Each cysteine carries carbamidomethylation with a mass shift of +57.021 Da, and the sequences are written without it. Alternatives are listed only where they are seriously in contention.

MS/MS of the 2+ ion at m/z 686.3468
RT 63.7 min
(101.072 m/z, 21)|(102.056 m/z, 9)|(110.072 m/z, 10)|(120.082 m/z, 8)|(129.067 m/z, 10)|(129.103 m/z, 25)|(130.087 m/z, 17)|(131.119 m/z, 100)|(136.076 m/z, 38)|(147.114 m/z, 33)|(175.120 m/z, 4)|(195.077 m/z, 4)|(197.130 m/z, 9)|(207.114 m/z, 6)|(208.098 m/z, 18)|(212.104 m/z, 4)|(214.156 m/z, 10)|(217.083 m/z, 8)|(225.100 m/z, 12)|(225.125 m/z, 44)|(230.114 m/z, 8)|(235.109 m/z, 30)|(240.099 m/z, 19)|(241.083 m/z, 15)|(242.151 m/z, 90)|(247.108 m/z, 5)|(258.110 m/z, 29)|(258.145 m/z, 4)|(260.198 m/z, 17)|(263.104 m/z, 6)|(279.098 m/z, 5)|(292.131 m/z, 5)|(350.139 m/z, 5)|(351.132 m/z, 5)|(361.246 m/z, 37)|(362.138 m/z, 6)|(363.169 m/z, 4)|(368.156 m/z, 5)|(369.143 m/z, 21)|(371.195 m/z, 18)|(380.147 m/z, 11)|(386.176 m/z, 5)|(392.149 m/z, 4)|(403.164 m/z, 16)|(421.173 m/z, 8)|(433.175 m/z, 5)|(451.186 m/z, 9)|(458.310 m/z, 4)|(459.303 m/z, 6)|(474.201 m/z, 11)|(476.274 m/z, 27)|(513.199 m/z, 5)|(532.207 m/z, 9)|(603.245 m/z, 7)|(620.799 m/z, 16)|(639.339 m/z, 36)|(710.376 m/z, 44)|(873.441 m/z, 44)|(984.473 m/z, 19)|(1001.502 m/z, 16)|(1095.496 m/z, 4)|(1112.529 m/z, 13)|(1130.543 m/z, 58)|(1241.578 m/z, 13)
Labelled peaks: 101.07 Q immonium; 102.06 E immonium; 129.10 y1-H2O+; 130.09 y1-NH3+; 136.08 Y immonium; 147.11 y1+; 207.11 internal YA-CO; 214.16 a2+; 217.08 internal DT; 225.13 b2-NH3+; 230.11 internal QE-CO; 235.11 internal YA; 240.10 internal QE-H2O; 242.15 b2+; 258.11 internal QE; 260.20 y2+; 279.10 internal YD; 292.13 internal QY; 350.14 internal AYD; 361.25 y3+; 362.14 internal YDT-H2O; 363.17 internal QYA; 371.20 b3+; 380.15 internal YDT; 403.16 internal EQY-H2O; 421.17 internal EQY; 451.19 internal AYDT; 476.27 y4+; 513.20 internal YAYD; 620.80 y10-H2O++; 639.34 y5+; 710.38 y6+; 873.44 y7+; 984.47 y8-NH3+; 1001.50 y8+; 1112.53 y9-H2O+; 1130.54 y9+; 1241.58 y10-NH3+
Likeliest peptide: LQEQYAYDTLK
Estimated probability: 99%
Modified residues: none | Molecular formula: C62H94N14O21 | Monoisotopic mass: 1370.6718 Da | Precursor mass error: +5.3 ppm | Backbone bonds with an ion: 9 of 10 | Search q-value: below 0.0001 | Species: Candida albicans

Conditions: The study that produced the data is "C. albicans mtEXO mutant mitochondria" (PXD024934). The sample analysed here came from Candida albicans. Sample conditions: material: isolated mitochondria; extract: FASP trypsin digest. The proteins were cleaved with trypsin. Spectra were acquired by HCD fragmentation; the instrument was LTQ Orbitrap Elite.